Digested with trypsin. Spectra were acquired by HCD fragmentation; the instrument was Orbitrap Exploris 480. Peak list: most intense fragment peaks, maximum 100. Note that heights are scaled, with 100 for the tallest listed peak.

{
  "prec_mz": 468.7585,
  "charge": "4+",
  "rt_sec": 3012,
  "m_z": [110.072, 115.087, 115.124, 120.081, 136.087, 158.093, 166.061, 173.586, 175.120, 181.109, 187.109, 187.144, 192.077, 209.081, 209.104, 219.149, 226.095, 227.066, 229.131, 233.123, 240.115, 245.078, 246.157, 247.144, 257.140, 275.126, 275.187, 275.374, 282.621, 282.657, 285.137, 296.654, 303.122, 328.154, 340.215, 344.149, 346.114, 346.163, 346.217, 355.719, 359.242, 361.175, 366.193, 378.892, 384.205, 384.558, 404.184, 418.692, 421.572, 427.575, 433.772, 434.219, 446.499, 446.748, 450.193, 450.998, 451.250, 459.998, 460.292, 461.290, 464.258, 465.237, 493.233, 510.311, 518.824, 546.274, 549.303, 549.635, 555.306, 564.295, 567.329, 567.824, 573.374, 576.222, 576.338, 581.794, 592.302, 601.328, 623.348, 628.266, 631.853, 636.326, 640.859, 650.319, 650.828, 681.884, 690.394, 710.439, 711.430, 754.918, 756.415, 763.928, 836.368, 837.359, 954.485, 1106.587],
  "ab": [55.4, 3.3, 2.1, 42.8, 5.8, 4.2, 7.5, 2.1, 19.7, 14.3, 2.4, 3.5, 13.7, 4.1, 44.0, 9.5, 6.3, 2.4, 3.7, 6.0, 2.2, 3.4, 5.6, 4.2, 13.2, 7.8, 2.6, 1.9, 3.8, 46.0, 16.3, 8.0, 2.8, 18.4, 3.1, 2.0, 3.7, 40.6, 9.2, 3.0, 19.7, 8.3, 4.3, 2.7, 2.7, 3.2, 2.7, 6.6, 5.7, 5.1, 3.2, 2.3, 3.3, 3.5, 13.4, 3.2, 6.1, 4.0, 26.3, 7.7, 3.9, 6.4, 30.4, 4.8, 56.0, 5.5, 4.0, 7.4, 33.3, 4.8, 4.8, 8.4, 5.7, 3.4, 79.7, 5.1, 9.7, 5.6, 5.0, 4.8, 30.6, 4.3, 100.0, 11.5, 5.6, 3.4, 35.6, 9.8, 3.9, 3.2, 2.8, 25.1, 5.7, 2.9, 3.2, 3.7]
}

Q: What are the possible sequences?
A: AHHFVEDVARHLTLAR - confident

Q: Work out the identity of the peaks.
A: y1 (175.120) | y2 (246.157) | y3 (359.242) | y4 (460.292) | y5 (573.374) | y6 (710.439) | y6 2+ (355.719) | y7 2+ (433.772) | y9 2+ (518.824) | y9 3+ (346.217) | y10 2+ (576.338) | y10 3+ (384.558) | y11 2+ (640.859) | y11 3+ (427.575) | y12 2+ (690.394) | y13 2+ (763.928) | y14 3+ (555.306) | y15 4+ (450.998) | b2 (209.104) | b3 (346.163) | b3 2+ (173.586) | b4 (493.233) | b5 (592.302) | b5 2+ (296.654) | b6 2+ (361.175) | b7 (836.368) | b7 2+ (418.692) | b10 2+ (581.794) | b11 2+ (650.319) | y1-NH3 (158.093) | y2-NH3 (229.131) | y9-NH3 2+ (510.311) | y10-H2O 2+ (567.329) | y10-NH3 2+ (567.824) | y11-H2O 2+ (631.853) | y12-NH3 2+ (681.884) | y13-H2O 2+ (754.918) | b3-H2O (328.154) | a2 (181.109) | a4 (465.237) | parent-H2O 4+ (464.258) | FV-CO internal (219.149) | ED-H2O internal (227.066) | ED internal (245.078) | FV internal (247.144) | HF-CO internal (257.140) | HH internal (275.126) | HF internal (285.137) | VED internal (344.149) | HFV internal (384.205) | imm H (110.072) | imm F (120.081) | y15 4+ 13C (451.250)